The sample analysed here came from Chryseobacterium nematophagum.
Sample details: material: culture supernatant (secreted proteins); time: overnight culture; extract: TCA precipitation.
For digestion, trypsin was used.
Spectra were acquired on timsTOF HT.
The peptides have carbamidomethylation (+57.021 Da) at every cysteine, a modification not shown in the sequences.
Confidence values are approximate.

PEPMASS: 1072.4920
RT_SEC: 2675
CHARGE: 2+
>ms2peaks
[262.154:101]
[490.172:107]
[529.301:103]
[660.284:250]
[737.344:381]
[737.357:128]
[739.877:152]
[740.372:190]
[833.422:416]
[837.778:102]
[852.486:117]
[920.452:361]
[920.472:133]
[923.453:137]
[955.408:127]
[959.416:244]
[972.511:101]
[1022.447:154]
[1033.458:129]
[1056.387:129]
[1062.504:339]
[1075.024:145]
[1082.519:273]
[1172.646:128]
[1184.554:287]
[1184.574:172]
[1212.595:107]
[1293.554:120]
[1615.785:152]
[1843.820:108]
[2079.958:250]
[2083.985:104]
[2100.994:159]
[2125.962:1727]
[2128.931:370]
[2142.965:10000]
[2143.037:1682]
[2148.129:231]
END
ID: EASSDGINWTYSPM[Oxidation]VDISR
How sure: 0.90
Modifications: oxidation on M14
Chemical formula: C91H138N24O34S
Calculated monoisotopic mass: 2142.9528 Da
Share of listed intensity explained: 8%
From protein: Periplasmic beta-glucosidase (bglX, A0A3M7L6Z4)
Location: 153-171
Protein's organism: Chryseobacterium nematophagum
Measured neutral mass: 2142.969 Da
Assignments: y2 262.154 | b5 490.172 | b7 660.284 | y7 833.422 | y8 920.452 | y10 1184.554 | b12-H2O 1293.554